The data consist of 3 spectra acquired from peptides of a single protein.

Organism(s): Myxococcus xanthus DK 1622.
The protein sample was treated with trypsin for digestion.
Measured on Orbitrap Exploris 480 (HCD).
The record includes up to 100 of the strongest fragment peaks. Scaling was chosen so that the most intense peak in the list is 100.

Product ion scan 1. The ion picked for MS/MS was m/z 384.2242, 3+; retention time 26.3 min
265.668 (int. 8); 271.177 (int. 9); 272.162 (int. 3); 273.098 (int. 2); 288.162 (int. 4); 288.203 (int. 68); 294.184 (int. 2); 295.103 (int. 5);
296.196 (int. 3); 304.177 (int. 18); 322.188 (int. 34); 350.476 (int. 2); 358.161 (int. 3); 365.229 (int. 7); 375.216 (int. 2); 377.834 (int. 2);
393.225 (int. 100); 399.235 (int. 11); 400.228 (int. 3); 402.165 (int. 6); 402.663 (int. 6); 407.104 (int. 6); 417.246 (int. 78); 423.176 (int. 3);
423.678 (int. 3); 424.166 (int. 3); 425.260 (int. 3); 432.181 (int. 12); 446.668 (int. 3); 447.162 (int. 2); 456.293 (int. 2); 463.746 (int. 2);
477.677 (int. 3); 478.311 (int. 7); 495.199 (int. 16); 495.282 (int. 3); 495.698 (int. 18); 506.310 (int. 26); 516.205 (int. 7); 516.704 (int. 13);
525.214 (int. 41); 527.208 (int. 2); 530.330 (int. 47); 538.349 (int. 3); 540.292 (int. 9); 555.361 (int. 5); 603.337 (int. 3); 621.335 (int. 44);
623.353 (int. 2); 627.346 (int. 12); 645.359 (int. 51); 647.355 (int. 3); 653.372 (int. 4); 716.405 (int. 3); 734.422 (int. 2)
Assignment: HALALDLELR [high]
Interpreted peaks: 288.203 y2, 417.246 y3, 530.330 y4, 265.668 y4 2+, 645.359 y5, 322.188 b3, 393.225 b4, 506.310 b5, 621.335 b6, 734.422 b7, 271.177 y2-NH3, 399.235 y3-H2O, 627.346 y5-H2O, 304.177 b3-H2O, 375.216 b4-H2O, 716.405 b7-H2O, 365.229 a4, 478.311 a5, 358.161 int. DLE

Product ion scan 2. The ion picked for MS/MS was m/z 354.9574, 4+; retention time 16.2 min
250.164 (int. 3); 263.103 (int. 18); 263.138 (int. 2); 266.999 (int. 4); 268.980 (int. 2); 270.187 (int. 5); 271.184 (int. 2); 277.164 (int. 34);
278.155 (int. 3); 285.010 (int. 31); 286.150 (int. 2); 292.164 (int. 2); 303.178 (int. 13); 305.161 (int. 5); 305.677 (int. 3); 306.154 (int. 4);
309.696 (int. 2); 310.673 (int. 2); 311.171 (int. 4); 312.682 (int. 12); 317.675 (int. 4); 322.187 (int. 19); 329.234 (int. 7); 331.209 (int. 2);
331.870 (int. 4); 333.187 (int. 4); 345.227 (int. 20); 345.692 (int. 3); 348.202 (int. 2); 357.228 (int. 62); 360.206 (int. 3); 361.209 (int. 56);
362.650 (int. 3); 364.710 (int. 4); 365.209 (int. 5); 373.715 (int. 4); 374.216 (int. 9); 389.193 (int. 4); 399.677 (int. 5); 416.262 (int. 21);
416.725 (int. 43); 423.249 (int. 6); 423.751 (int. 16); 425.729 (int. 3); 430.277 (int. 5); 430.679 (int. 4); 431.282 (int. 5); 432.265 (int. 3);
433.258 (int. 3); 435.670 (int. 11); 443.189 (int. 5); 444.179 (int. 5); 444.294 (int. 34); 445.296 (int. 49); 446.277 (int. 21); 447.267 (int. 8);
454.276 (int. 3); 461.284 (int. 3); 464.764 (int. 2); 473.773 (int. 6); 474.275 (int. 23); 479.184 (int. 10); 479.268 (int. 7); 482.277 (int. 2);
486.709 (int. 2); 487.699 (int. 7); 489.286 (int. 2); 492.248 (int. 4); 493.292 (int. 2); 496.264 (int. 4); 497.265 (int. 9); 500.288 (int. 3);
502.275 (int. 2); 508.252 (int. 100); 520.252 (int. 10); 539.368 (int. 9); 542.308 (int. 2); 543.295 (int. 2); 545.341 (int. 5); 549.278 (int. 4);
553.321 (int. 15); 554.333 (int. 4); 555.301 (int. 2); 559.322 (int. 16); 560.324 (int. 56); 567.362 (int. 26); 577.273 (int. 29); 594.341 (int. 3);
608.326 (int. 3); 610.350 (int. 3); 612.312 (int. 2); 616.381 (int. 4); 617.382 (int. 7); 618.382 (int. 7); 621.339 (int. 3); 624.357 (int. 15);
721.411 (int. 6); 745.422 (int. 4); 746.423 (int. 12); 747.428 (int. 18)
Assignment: SRLPLEPAHIQR [high]
Interpreted peaks: 303.178 y2, 416.262 y3, 553.321 y4, 277.164 y4 2+, 624.357 y5, 312.682 y5 2+, 721.411 y6, 361.209 y6 2+, 425.729 y7 2+, 482.277 y8 2+, 357.228 b3, 454.276 b4, 567.362 b5, 286.150 y2-NH3, 416.725 y7-H2O 2+, 329.234 a3, 539.368 a5, 306.154 int. PAH, 322.187 int. AHI

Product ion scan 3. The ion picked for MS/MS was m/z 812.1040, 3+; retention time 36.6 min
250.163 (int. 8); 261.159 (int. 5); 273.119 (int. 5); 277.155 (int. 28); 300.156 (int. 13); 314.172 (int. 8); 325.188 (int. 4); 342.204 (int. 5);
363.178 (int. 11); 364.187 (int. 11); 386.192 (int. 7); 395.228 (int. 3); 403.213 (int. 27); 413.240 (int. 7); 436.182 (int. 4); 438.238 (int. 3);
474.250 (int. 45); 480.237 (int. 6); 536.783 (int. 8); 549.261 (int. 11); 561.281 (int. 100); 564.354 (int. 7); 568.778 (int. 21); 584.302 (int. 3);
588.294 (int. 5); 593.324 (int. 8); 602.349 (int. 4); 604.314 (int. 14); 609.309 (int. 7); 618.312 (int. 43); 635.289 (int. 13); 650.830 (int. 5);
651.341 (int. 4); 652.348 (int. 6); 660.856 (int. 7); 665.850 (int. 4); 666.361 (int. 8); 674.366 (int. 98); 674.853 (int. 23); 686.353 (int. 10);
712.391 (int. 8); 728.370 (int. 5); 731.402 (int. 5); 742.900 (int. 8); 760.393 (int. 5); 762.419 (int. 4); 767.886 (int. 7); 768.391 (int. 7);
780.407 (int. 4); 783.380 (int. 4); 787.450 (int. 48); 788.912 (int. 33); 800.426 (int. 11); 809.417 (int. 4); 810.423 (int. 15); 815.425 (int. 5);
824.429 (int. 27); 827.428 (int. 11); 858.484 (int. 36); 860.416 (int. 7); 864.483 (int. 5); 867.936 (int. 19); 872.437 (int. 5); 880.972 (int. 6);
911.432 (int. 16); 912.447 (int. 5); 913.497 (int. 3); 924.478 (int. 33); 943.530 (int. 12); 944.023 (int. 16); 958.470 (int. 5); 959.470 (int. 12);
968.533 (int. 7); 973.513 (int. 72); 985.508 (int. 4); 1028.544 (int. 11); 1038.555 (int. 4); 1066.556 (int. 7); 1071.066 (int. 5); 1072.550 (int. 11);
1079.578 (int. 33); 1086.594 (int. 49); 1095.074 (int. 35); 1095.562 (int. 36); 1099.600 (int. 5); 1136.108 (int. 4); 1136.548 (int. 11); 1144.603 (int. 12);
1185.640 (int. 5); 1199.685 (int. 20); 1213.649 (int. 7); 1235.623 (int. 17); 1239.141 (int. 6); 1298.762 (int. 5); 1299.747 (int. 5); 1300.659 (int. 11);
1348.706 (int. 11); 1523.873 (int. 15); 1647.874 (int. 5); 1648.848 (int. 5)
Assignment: YLSGQPHQPQVLLDALISAPMR [high]
Interpreted peaks: 403.213 y3, 474.250 y4, 561.281 y5, 674.366 y6, 787.450 y7, 858.484 y8, 973.513 y9, 1086.594 y10, 1199.685 y11, 1298.762 y12, 1523.873 y14, 943.530 y17 2+, 1079.578 y20 2+, 1136.108 y21 2+, 277.155 b2, 364.187 b3, 549.261 b5, 783.380 b7, 911.432 b8, 1136.548 b10, 568.778 b10 2+, 1235.623 b11, 618.312 b11 2+, 1348.706 b12, 674.853 b12 2+, 731.402 b13 2+, 788.912 b14 2+, 824.429 b15 2+, 880.972 b16 2+, 1071.066 y20-NH3 2+, 609.309 b11-H2O 2+, 665.850 b12-H2O 2+, 815.425 b15-H2O 2+, 273.119 int. SGQ, 300.156 int. LDA, 325.188 int. PQV, 342.204 int. LLD, 363.178 int. QPH
Further peaks fit a co-eluting peptide: ELAVASGAAGMVGGQVLDTAEDRPSALDYLIR (4+), giving 314.172 b3, 413.240 b4, 564.354 y4, 827.428 b10, 958.470 b11

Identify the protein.
TIGR02270 family protein (MXAN_7137, Q1CWH3).

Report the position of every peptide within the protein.
SRLPLEPAHIQR (185-196), YLSGQPHQPQVLLDALISAPMR (370-391), HALALDLELR (394-403).

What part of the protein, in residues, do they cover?
10%, that is 44 of 444 residues.